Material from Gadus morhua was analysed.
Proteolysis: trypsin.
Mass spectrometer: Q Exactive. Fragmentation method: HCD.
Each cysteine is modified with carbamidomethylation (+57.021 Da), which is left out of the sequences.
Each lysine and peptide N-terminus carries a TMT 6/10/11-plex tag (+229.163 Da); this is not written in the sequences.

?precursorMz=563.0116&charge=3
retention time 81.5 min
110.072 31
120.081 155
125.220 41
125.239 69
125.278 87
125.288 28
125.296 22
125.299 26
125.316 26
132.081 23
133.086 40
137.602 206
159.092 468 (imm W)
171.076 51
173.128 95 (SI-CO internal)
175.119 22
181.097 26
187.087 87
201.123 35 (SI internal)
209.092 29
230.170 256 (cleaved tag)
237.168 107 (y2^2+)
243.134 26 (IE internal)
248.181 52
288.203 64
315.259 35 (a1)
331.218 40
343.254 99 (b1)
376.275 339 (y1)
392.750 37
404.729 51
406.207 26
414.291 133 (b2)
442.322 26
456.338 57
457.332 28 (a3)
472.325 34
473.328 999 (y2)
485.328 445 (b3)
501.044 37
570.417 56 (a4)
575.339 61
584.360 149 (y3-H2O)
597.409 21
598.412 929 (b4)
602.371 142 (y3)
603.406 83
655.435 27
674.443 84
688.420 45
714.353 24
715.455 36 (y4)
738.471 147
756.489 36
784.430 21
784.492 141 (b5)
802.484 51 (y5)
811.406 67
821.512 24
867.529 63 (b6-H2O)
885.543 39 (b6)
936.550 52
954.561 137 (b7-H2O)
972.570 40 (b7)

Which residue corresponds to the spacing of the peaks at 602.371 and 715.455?
The spacing comes out at 113.084. That corresponds to leucine or isoleucine (L/I), residue mass 113.084.

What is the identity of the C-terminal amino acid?
K (lysine).

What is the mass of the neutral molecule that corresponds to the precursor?
Computed: 1686.013 Da. Method: (m/z − 1.00728) × 3.

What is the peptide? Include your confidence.
  LAALWTSIEPK (0.99)

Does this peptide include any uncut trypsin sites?
It has none.

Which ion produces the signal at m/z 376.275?
The ion at m/z 376.275 is y1, corresponding to the last residue (K), charge 1+.

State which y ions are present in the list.
y1, y2, y3, y4 and y5.